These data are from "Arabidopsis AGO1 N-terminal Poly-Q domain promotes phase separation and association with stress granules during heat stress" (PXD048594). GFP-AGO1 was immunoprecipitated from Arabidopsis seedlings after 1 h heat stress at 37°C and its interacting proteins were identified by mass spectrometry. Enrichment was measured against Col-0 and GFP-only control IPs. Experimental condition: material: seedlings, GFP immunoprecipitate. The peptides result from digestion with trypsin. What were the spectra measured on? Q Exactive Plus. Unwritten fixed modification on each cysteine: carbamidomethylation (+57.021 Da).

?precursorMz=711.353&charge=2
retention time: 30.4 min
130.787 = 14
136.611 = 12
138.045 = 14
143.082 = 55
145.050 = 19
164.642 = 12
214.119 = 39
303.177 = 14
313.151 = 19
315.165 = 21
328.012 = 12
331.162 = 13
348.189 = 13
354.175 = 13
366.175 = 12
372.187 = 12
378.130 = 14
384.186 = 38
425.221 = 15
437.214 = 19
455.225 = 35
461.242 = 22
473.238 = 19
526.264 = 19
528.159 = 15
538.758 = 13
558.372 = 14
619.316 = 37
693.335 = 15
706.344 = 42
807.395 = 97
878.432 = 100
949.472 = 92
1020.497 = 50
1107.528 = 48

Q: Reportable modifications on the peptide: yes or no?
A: No modification to report.

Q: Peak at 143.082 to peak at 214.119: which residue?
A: Observed 71.037, residue mass 71.037, matched to alanine (A).

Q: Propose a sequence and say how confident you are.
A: AAATSAAATSASGTQR, 99%

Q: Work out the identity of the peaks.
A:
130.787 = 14 [?]
136.611 = 12 [?]
138.045 = 14 [?]
143.082 = 55 [b2]
145.050 = 19 [?]
164.642 = 12 [?]
214.119 = 39 [b3]
303.177 = 14 [y2]
313.151 = 19 [?]
315.165 = 21 [b4]
328.012 = 12 [?]
331.162 = 13 [int(AATS)]
348.189 = 13 [?]
354.175 = 13 [?]
366.175 = 12 [?]
372.187 = 12 [?]
378.130 = 14 [?]
384.186 = 38 [b5-18]
425.221 = 15 [?]
437.214 = 19 [?]
455.225 = 35 [b6-18]
461.242 = 22 [y4]
473.238 = 19 [b6]
526.264 = 19 [b7-18]
528.159 = 15 [?]
538.758 = 13 [?]
558.372 = 14 [?]
619.316 = 37 [y6]
693.335 = 15 [?]
706.344 = 42 [y7]
807.395 = 97 [y8]
878.432 = 100 [y9]
949.472 = 92 [y10]
1020.497 = 50 [y11]
1107.528 = 48 [y12]

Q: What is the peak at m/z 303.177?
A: It is y2 at m/z 303.177: the last 2 residues (QR), charge 1+.

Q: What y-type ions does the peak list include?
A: y2, y4, y6, y7, y8, y9, y10, y11 and y12.

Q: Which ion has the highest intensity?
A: Ion y9 is the peak at m/z 878.432: the last 9 residues (ATSASGTQR), charge 1+.

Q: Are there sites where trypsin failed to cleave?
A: Missed cleavages: none.